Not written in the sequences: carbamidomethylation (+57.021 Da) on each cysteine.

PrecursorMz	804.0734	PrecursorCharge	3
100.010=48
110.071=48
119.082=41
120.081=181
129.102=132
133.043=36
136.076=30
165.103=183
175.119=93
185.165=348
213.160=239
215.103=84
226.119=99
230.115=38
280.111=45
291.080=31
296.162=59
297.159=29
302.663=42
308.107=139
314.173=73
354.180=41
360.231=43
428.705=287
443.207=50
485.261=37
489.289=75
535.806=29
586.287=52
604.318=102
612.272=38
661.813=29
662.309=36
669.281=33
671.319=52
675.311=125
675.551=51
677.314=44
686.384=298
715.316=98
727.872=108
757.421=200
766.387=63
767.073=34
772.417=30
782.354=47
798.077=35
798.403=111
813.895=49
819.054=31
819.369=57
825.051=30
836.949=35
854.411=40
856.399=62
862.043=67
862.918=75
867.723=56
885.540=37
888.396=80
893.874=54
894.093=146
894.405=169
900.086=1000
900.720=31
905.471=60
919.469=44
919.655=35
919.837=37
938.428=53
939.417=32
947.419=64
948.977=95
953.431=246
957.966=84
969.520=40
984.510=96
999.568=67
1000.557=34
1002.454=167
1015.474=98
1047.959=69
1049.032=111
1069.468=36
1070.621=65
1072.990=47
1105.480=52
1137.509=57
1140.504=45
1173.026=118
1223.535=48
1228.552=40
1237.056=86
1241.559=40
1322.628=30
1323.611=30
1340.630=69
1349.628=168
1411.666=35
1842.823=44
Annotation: 175.119 is y1, 686.384 is y6, 757.421 is y7, 999.568 is y9, 1070.621 is y10, 535.806 is y10²⁺, 772.417 is y15²⁺, 836.949 is y16²⁺, 905.471 is y17²⁺, 948.977 is y18²⁺, 984.510 is y19²⁺, 1049.032 is y20²⁺, 215.103 is b2, 314.173 is b3, 443.207 is b4, 938.428 is b9, 1069.468 is b10, 1140.504 is b11, 1241.559 is b12, 1340.630 is b13, 1411.666 is b14, 862.918 is b17²⁺, 230.115 is y4-NH3²⁺, 296.162 is b3-H2O, 1223.535 is b12-H2O, 612.272 is b12-H2O²⁺, 1322.628 is b13-H2O, 661.813 is b13-H2O²⁺, 854.411 is b17-NH3²⁺, 798.077 is precursor-H2O³⁺, 798.403 is precursor-NH3³⁺, 110.071 is imm. H, 662.309 is b13-H2O²⁺ M+1
Proposed peptides:
1) (+42.01)-ATVEASHEAMATVANKAPITAER (very high, 99%)
Modified residues: acetylation on the N-terminus | Elemental formula: C101H168N30O36S | Cleavages seen: 16 of 22 | Observed mass: 2409.198 Da | Order not fixed by the main ion series: A1-T2, N15-K16, P18-E22

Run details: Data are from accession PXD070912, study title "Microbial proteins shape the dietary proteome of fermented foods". Sample details: material: tempeh; extract: SDS lysate, S-Trap tryptic peptides. Digested with trypsin. Fragmentation: HCD; instrument: Orbitrap Exploris 480.